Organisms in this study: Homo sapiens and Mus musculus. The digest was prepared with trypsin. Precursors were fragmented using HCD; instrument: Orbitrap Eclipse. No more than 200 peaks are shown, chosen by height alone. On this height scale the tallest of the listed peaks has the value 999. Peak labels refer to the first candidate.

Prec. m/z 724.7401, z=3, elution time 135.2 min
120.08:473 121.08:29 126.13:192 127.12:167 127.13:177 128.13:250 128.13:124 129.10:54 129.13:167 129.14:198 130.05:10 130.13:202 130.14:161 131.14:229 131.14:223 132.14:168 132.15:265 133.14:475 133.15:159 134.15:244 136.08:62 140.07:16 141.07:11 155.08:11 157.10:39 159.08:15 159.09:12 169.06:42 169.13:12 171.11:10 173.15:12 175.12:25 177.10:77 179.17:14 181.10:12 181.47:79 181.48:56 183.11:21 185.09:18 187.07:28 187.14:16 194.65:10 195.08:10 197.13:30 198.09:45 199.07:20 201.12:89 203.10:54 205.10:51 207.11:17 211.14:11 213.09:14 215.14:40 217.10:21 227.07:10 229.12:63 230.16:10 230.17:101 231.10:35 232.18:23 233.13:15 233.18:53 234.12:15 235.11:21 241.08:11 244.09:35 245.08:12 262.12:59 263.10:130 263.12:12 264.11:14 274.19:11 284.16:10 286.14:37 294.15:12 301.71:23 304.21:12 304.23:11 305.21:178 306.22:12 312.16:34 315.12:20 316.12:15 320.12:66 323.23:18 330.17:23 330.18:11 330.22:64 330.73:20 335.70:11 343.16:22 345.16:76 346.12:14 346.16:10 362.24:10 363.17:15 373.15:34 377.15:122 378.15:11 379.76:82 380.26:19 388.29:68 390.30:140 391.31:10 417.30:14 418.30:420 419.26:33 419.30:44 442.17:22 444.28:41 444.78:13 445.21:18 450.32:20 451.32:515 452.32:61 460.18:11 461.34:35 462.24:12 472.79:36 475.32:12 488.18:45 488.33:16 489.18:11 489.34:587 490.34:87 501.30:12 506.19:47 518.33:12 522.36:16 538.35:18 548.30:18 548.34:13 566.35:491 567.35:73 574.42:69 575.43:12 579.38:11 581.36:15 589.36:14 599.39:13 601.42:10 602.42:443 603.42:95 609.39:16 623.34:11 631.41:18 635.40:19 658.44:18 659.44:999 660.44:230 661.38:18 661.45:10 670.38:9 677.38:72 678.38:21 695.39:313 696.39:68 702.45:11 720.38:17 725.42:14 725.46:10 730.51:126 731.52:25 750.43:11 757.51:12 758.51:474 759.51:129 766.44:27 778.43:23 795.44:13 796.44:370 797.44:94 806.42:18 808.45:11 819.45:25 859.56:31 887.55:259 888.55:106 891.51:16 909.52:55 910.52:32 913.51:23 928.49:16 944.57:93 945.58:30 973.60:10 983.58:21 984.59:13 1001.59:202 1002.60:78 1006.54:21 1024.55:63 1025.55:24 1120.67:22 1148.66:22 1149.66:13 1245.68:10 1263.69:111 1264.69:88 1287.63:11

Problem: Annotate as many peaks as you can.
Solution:
F immonium: 120.08
F immonium+i: 121.08
reporter ion: 126.13
reporter ion: 127.12
reporter ion: 127.13
reporter ion: 128.13
reporter ion: 128.13
int(GV-CO): 129.10
reporter ion: 129.13
reporter ion: 129.14
reporter ion: 130.13
reporter ion: 130.14
reporter ion: 131.14
reporter ion: 131.14
reporter ion: 132.14
reporter ion: 132.15
reporter ion: 133.14
reporter ion: 133.15
reporter ion: 134.15
int(GV): 157.10
int(EG-CO): 159.08
int(EG-H2O): 169.06
int(IG): 171.11
int(GF-CO): 177.10
int(EG): 187.07
int(LT-CO): 187.14
int(LT-H2O): 197.13
int(VE-CO): 201.12
int(TE-CO): 203.10
int(GF): 205.10
int(TE-H2O): 213.09
int(LT): 215.14
int(ED-H2O): 227.07
int(VE): 229.12
int(TE): 231.10
int(FD-CO): 235.11
int(EGG): 244.09
int(ED): 245.08
int(GGF): 262.12
int(FD): 263.10
int(GGF)+i: 263.12
int(FD)+i: 264.11
int(GVE): 286.14
intact tag: 305.21
intact tag+i: 306.22
int(DLT-H2O): 312.16
int(GFD): 320.12
int(DLT): 330.17
int(GVEG): 343.16
int(TED): 346.12
int(GGFD): 377.15
int(GGFD)+i: 378.15
a1: 390.30
a1+i: 391.31
b1: 418.30
b1+i: 419.30
y1: 451.32
y1+i: 452.32
a2: 461.34
b2: 489.34
b2+i: 490.34
y2-H2O: 548.34
y2: 566.35
y2+i: 567.35
a3: 574.42
a3+i: 575.43
b3: 602.42
b3+i: 603.42
b4: 659.44
b4+i: 660.44
b4+2i: 661.45
y3-H2O: 677.38
y3-H2O+i: 678.38
y3: 695.39
y3+i: 696.39
a5: 730.51
a5+i: 731.52
b5: 758.51
b5+i: 759.51
y4-H2O: 778.43
y4: 796.44
y4+i: 797.44
a6: 859.56
b6: 887.55
b6+i: 888.55
y5-H2O: 891.51
y5: 909.52
y5+i: 910.52
b7: 944.57
b7+i: 945.58
a8: 973.60
b8-H2O: 983.58
b8-H2O+i: 984.59
b8: 1001.59
b8+i: 1002.60
y6-H2O: 1006.54
y6: 1024.55
y6+i: 1025.55
a9: 1120.67
b9: 1148.66
b9+i: 1149.66
b10-H2O: 1245.68
b10: 1263.69
b10+i: 1264.69

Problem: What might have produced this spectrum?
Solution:
* (tmtpro)-LAIGVEGGFDLTEDK(tmtpro), 99%

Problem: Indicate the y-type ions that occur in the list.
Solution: y1, y2, y3, y4, y5 and y6.

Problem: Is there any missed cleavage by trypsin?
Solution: No missed sites.

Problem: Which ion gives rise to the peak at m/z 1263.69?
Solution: m/z 1263.69 = b10; the first 10 residues (LAIGVEGGFD), charge 1+.

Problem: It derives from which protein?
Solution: Ubiquitin carboxyl-terminal hydrolase 5 (Usp5, P56399, Mus musculus), residues 99 to 113.